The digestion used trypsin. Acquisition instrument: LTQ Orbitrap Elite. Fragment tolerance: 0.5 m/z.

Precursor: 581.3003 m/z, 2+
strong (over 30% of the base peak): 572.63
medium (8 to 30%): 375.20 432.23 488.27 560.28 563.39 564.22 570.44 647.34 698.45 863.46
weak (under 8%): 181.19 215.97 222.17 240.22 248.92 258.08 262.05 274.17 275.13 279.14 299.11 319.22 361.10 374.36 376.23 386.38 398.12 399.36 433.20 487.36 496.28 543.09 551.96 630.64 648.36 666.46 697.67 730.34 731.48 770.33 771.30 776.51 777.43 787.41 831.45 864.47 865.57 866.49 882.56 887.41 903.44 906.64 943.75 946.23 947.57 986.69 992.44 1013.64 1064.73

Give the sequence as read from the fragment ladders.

Precursor m/z = 581.3003, charge = 2+, neutral mass = 1160.586 Da.

Series: y; read from: C-terminus; start: water plus a proton (19.018):
y ion 181.19: +162.17 = residues left unassigned
y ion 375.20: +194.01 = possibly G + H, or P + P (order not shown)
y ion 432.23: +57.03 = G
y ion 560.28: +128.05 = K/Q
y ion 647.34: +87.06 = S
y ion 776.51: +129.17 = E
y ion 863.46: +86.95 = S
Last y ion to whole peptide (MH+): 298.13 = residues left unassigned

b series, N-terminal residue first, counted from a proton (1.007):
b ion 299.11: +298.10 = residues left unassigned
b ion 730.34: +431.23 = residues left unassigned
b ion 787.41: +57.07 = G
From the final b ion to the full peptide (MH+, water subtracted): 356.17 = residues left unassigned

These singly charged ions give only part of the sequence: [298.10 Da]SES(K/Q)G[194.01 Da][162.17 Da].

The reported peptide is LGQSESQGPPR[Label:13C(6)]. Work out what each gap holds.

Gap 298.10 -> LGQ (298.164)
Gap 194.01 -> PP (194.106)
Gap 162.17 -> R[Label:13C(6)] (162.121)
Total: 1160.588 Da calculated, 1160.586 Da from the precursor.

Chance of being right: 99%
Ion assignments: 572.63 [precursor-H2O²⁺], 432.23 [y4], 647.34 [y6], 375.20 [y3], 863.46 [y8], 560.28 [y5], 496.28 [y9²⁺], 864.47 [y8 13C], 787.41 [b8], 376.23 [y3 13C], 776.51 [y7], 648.36 [y6 13C], 730.34 [b7], 770.33 [b8-NH3], 433.20 [y4 13C], 299.11 [b3], 181.19 [y1]